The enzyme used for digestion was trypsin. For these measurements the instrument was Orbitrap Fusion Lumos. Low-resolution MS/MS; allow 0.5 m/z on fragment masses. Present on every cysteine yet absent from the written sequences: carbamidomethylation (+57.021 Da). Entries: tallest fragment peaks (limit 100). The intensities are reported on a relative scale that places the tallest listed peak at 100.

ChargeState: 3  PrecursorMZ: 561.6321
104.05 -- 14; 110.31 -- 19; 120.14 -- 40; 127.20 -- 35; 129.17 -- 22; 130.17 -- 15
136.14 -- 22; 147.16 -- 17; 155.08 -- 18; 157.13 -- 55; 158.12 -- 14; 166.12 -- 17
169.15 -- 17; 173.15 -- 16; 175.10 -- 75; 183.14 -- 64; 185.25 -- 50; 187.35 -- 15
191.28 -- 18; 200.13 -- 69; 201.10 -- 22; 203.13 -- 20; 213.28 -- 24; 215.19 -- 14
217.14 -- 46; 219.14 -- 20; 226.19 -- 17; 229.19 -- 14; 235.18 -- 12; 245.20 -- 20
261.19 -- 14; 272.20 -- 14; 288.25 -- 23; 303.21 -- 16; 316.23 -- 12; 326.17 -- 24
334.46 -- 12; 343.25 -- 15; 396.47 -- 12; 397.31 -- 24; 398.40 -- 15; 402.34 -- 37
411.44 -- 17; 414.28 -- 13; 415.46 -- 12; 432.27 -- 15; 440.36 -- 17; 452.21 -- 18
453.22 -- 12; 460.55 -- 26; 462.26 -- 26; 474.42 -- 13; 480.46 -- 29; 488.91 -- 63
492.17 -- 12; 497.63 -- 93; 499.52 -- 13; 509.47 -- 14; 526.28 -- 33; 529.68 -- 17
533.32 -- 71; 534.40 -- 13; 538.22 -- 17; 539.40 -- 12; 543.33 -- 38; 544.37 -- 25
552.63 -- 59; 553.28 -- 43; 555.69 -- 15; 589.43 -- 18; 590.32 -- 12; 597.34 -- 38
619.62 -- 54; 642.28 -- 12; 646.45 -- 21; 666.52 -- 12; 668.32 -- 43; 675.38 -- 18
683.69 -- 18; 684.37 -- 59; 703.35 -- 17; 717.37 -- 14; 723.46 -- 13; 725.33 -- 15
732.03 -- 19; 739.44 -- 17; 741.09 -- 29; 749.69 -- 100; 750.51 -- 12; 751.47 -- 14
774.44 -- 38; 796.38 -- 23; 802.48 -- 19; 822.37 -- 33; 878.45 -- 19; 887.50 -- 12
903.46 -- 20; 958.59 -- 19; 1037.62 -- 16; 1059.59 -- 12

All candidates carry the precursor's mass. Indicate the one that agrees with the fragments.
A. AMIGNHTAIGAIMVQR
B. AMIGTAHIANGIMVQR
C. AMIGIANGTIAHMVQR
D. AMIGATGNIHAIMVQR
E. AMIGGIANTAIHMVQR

Final answer: A, AMIGNHTAIGAIMVQR. Compare the matched b and y ions: 18 for A, 13 for B, 8 for C, 11 for D and 9 for E.

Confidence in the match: confident
Fragment assignments:
175.10: y1 +R
303.21: y2 +Q
402.34: y3 +V
533.32: y4 +M
646.45: y5 +I
717.37: y6 +A
774.44: y7 +G
887.50: y8 +I
958.59: y9 +A
1059.59: y10 +T
684.37: y13++ +GNH
741.09: y14++ +I
203.13: b2 +AM
316.23: b3 +I
725.33: b7
796.38: b8 +A
1037.62: b11 +IGA
157.13: y1-H2O
288.25: a3
104.05: imm(M)
534.40: y4 isotope